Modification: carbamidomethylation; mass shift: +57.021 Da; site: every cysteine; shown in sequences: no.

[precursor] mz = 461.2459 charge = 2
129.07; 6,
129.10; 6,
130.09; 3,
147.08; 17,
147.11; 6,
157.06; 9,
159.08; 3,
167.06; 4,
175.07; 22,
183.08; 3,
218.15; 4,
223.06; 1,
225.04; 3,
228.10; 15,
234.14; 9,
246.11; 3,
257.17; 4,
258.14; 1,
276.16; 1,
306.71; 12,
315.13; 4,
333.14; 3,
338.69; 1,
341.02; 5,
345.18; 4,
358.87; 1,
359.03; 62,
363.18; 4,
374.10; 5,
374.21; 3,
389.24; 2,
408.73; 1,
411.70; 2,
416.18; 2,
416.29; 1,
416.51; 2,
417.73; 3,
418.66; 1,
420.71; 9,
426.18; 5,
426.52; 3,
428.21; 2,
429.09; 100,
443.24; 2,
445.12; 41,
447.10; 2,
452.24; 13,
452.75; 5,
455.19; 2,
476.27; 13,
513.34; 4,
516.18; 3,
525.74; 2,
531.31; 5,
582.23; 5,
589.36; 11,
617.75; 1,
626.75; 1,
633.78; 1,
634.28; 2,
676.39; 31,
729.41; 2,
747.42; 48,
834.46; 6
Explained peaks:
y1 +K	147.11
y2 +S	234.14
y3 +E	363.18
y4 +L	476.27
y5 +I	589.36
y6 +S	676.39
y6^2	338.69
y7 +A	747.42
y7^2	374.21
y8 +S	834.46
y8^2	417.73
b2 +SS	175.07
b3 +A	246.11
b4 +S	333.14
y1-H2O	129.10
y1-NH3	130.09
y3-H2O	345.18
y7-H2O	729.41
y8-H2O^2	408.73
b2-H2O	157.06
b3-H2O	228.10
b4-H2O	315.13
b5-H2O	428.21
a2	147.08
prec-H2O^2	452.24
SA internal	159.08
What it could be:
#1 SSASILESK	0.99
PTMs: none
Formula: C38H68N10O16
Calculated monoisotopic mass: 920.4815 Da
Precursor error: -4.6 ppm
Matched intensity: 43%
From protein: Bifunctional glutamate/proline--tRNA ligase (EPRS1, P07814)
Protein positions: 816-824
Observed mass: 920.477 Da
Order not fixed by the main ion series: none

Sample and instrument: Sample source (organism): Homo sapiens. Fragmentation technique: HCD.